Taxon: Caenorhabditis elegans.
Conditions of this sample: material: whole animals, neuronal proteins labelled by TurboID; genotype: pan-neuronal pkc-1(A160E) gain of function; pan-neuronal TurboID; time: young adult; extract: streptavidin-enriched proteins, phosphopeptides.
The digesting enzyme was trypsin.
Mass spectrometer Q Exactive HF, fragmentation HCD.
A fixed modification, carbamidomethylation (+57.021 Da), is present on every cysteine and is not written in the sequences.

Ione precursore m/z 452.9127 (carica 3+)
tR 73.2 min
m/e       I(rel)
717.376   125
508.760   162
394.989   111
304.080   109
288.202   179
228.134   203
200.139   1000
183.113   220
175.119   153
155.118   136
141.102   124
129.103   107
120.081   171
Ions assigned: 175.119 y1; 288.202 y2; 717.376 y6; 508.760 y9 2+; 228.134 b2; 200.139 a2
Peptide candidates:
- NILNNAGDKEIR 0.90
Mods: none
Mass error: +0.4 ppm
Matched intensity: 65%
Bond coverage: 5 of 11
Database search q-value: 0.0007
From protein: F-ATPase gamma subunit (CELE_Y69A2AR.18, Q95XJ0)
Location: 120-131
Taxon: Caenorhabditis elegans
Neutral mass: 1355.716 Da